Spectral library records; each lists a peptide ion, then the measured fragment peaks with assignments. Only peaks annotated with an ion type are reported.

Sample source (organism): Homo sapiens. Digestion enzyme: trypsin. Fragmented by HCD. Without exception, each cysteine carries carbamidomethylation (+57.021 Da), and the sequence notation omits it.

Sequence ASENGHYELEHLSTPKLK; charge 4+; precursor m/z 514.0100
110.071,79 (immonium H)|129.102,65 (y1-H2O+)|130.086,25 (y1-NH3+)|131.081,51 (a2+)|
136.075,15 (immonium Y)|147.112,40 (y1+)|159.076,37 (b2+)|189.086,22 (int(ST))|
217.081,17 (int(SE))|226.154,66 (int(PK))|260.196,35 (y2+)|339.239,14 (int(PKL))|
462.286,32 (y8++)|485.343,48 (y4+)|586.391,19 (y5+)|589.311,32 (y15+++)|
632.326,23 (y16+++)|661.336,81 (y17+++)|673.422,100 (y6+)|729.407,31 (y12++)|
786.506,54 (y7+)|797.937,13 (y13++)|923.568,14 (y8+)
Estimated probability: 0.90

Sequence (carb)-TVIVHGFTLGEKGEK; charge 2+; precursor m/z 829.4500
120.081,12 (immonium F)|129.102,57 (y1-H2O+)|145.060,8 (b1+)|147.112,12 (y1+)|
226.118,100 (b2-H2O+)|244.128,63 (b2+)|258.145,38 (y2-H2O+)|329.216,9 (a3+)|
333.177,25 (y3+)|357.212,81 (b3+)|461.274,12 (y4+)|601.812,26 (y11++)|
602.313,29 (y11++ isotope)|651.345,10 (y12++)|760.424,9 (y7+)|861.466,10 (y8+)|
1008.528,10 (y9+)|1009.530,12 (y9+ isotope)|1065.561,50 (y10+)|1202.614,47 (y11+)
Estimated probability: 0.99

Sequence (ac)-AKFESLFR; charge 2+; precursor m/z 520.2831
120.081,2 (immonium F)|175.119,4 (y1+)|214.155,2 (a2+)|225.124,8 (b2-NH3+)|
242.150,51 (b2+)|322.187,4 (y2+)|389.219,7 (b3+)|435.269,2 (y3+)|
518.265,2 (b4+)|522.305,11 (y4+)|651.347,26 (y5+)|798.415,100 (y6+)
Estimated probability: 0.95